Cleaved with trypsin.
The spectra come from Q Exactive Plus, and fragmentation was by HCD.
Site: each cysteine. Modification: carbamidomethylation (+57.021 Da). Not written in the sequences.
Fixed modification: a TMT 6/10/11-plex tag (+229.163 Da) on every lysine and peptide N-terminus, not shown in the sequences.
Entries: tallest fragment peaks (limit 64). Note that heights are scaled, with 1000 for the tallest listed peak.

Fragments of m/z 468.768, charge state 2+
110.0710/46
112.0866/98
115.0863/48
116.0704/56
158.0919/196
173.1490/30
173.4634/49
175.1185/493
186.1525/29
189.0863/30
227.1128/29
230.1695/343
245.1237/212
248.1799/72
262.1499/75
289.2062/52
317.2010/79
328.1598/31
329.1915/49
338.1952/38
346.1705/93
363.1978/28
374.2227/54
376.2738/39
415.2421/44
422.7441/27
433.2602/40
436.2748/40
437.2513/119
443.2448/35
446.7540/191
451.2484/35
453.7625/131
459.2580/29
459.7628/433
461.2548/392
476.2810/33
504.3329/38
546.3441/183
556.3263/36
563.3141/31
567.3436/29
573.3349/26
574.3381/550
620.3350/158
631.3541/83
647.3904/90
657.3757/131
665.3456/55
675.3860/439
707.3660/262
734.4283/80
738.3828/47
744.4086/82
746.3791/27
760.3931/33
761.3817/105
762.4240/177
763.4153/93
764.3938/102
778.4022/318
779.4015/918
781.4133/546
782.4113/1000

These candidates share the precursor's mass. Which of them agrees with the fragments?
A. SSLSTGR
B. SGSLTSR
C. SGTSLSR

Answer: B
Matched b and y ion counts: 4 for A, 12 for B and 8 for C.

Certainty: 0.99
Peak identities: 175.1185 is y1 | 262.1499 is y2 | 363.1978 is y3 | 476.2810 is y4 | 563.3141 is y5 | 620.3350 is y6 | 317.2010 is b1 | 374.2227 is b2 | 461.2548 is b3 | 574.3381 is b4 | 675.3860 is b5 | 762.4240 is b6 | 158.0919 is y1-NH3 | 245.1237 is y2-NH3 | 346.1705 is y3-NH3 | 459.2580 is y4-NH3 | 443.2448 is b3-H2O | 556.3263 is b4-H2O | 657.3757 is b5-H2O | 744.4086 is b6-H2O | 289.2062 is a1 | 433.2602 is a3 | 546.3441 is a4 | 647.3904 is a5 | 459.7628 is precursor-H2O++ | 189.0863 is internal TS | 112.0866 is imm(R-NH3) | 230.1695 is whole tag